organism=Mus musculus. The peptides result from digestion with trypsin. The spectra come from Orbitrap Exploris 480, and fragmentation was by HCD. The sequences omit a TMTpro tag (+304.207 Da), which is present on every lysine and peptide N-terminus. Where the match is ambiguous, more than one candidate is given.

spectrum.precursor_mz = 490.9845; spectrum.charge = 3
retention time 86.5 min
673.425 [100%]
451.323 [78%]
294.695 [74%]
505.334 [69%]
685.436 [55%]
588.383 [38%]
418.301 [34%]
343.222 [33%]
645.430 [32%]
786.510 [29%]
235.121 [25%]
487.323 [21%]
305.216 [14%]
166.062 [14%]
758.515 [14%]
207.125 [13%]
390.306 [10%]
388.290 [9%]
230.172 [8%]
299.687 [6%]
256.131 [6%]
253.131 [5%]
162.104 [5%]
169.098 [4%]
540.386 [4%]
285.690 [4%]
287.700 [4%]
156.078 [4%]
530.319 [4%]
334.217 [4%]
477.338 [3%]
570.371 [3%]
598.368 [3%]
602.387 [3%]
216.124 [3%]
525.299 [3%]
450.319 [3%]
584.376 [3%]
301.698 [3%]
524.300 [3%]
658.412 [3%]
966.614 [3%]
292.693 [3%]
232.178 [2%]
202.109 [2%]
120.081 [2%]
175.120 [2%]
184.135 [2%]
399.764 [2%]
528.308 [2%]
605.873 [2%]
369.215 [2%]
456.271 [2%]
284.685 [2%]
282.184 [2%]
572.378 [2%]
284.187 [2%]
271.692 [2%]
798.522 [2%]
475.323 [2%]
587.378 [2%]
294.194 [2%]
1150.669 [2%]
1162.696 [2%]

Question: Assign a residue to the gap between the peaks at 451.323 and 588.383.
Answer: It works out to 137.060, which fits histidine (H) (residue mass 137.059).

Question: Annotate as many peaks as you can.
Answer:
  451.32 y(1) +K
  588.38 y(2) +H
  294.70 y(2)++
  685.44 y(3) +P
  343.22 y(3)++
  798.52 y(4) +L
  399.76 y(4)++
  966.61 y(6) +PA
  418.30 b(1) +L
  505.33 b(2) +S
  602.39 b(3) +P
  673.43 b(4) +A
  786.51 b(5) +L
  570.37 y(2)-H2O
  487.32 b(2)-H2O
  584.38 b(3)-H2O
  390.31 a(1)
  477.34 a(2)
  645.43 a(4)
  758.52 a(5)
  169.10 int(PA)
  207.13 int(PH-CO)
  235.12 int(PH)
  256.13 int(SPA)
  282.18 int(PAL)
  369.22 int(SPAL)
  305.22 intact tag

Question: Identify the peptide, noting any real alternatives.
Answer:
* LSPALPHK: secure

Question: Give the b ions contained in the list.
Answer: b1, b2, b3, b4 and b5.

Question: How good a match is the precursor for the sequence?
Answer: The calculated m/z comes out at 490.9811, for an error of +6.9 ppm.

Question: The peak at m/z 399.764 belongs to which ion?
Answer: The identity of the m/z 399.764 peak is y(4)++: the last 4 residues (LPHK), charge 2+.